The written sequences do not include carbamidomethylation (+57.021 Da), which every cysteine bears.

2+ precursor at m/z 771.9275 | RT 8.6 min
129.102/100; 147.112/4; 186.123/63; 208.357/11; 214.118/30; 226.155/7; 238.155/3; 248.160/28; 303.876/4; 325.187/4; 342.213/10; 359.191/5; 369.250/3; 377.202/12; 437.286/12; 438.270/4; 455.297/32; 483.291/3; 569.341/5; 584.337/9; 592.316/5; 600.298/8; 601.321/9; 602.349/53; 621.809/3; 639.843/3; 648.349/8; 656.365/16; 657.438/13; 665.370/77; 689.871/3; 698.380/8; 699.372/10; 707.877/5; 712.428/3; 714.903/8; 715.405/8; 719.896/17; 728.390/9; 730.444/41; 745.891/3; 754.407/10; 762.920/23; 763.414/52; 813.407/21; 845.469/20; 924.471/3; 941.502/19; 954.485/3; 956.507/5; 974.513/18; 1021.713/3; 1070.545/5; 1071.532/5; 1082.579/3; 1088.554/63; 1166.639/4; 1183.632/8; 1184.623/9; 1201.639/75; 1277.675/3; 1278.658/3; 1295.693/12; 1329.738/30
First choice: NVKLNEDKPKETK, confident
Mods: none | Monoisotopic mass: 1541.8413 Da | Precursor error: -0.6 ppm | Cleavages seen: 11 of 12 | From protein: Peptidyl-prolyl cis-trans isomerase FKBP3 (FKBP3, Q00688) | Position in protein: 87-99
Annotated peaks:
129.102/100 <y_1-H2O>; 147.112/4 <y_1>; 186.123/63 <a_2>; 208.357/11 <?>; 214.118/30 <b_2>; 226.155/7 <int. KP>; 238.155/3 <?>; 248.160/28 <y_2>; 303.876/4 <?>; 325.187/4 <b_3-NH3>; 342.213/10 <b_3>; 359.191/5 <y_3-H2O>; 369.250/3 <?>; 377.202/12 <y_3>; 437.286/12 <b_4-H2O>; 438.270/4 <b_4-NH3>; 455.297/32 <b_4>; 483.291/3 <int. KPKE>; 569.341/5 <b_5>; 584.337/9 <y_5-H2O>; 592.316/5 <y_10-H2O^2>; 600.298/8 <?>; 601.321/9 <y_10^2>; 602.349/53 <y_5>; 621.809/3 <?>; 639.843/3 <?>; 648.349/8 <b_11^2>; 656.365/16 <y_11-H2O^2>; 657.438/13 <?>; 665.370/77 <y_11^2>; 689.871/3 <b_12-H2O^2>; 698.380/8 <b_6>; 699.372/10 <?>; 707.877/5 <?>; 712.428/3 <y_6-H2O>; 714.903/8 <y_12^2>; 715.405/8 <y_12^2 M+1>; 719.896/17 <?>; 728.390/9 <?>; 730.444/41 <y_6>; 745.891/3 <?>; 754.407/10 <?>; 762.920/23 <parent-H2O^2>; 763.414/52 <parent-NH3^2>; 813.407/21 <b_7>; 845.469/20 <y_7>; 924.471/3 <b_8-NH3>; 941.502/19 <b_8>; 954.485/3 <?>; 956.507/5 <y_8-H2O>; 974.513/18 <y_8>; 1021.713/3 <?>; 1070.545/5 <y_9-H2O>; 1071.532/5 <y_9-NH3>; 1082.579/3 <?>; 1088.554/63 <y_9>; 1166.639/4 <b_10>; 1183.632/8 <y_10-H2O>; 1184.623/9 <?>; 1201.639/75 <y_10>; 1277.675/3 <b_11-H2O>; 1278.658/3 <b_11-NH3>; 1295.693/12 <b_11>; 1329.738/30 <y_11>

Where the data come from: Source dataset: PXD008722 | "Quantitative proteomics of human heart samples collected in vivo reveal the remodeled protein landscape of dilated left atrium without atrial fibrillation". Sample species: Homo sapiens. Conditions of this sample: material: right atrium biopsy; clinical group: mitral valve regurgitation; fraction: 11. The sample was digested using trypsin. Acquisition details: instrument Q Exactive, fragmentation HCD.